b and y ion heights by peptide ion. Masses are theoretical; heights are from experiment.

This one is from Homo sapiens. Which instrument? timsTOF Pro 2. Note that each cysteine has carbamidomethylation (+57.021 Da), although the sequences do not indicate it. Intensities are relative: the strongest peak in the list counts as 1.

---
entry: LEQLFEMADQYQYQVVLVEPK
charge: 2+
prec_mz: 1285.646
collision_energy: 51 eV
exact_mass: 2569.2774
mz_values: [244.166,371.193,373.208,472.277,484.277,585.361,631.345,684.429,760.388,783.497,891.428,962.465,1074.619,1202.678,1205.551,1493.800,1679.864]
intensity_values: [0.88,0.13,0.86,0.61,0.55,0.66,0.43,1.00,0.84,0.13,0.14,0.13,0.74,0.49,0.33,0.54,0.32]
ann: ["y2","b3","y3","y4","b4","y5","b5","y6","b6","y7","b7","b8","y9","y10","b10","y12","y14"]

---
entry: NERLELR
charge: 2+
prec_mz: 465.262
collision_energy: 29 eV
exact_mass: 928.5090
mz_values: [288.203,400.194,417.246,513.278,530.330,642.321,755.405]
intensity_values: [0.36,0.78,0.28,1.00,0.58,0.62,0.13]
ann: ["y2","b3","y3","b4","y4","b5","b6"]

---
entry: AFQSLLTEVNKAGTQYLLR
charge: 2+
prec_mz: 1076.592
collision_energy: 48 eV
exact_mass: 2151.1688
mz_values: [347.171,401.287,547.287,564.350,850.478,890.462,989.530,1163.653,1302.705,1391.764,1492.812]
intensity_values: [0.36,0.95,0.76,0.43,1.00,0.40,0.21,0.72,0.17,0.47,0.62]
ann: ["b3","y3","b5","y4","y7","b8","b9","y10","b12","y12","y13"]

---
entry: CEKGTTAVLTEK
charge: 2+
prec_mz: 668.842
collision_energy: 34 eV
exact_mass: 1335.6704
mz_values: [276.155,377.203,475.197,490.287,576.245,677.292,748.329,761.440,862.488,919.509,960.482,1047.604,1061.530,1190.572]
intensity_values: [0.29,1.00,0.28,0.14,0.82,0.33,0.17,0.49,0.13,0.32,0.30,0.17,0.45,0.13]
ann: ["y2","y3","b4","y4","b5","b6","b7","y7","y8","y9","b9","y10","b10","b11"]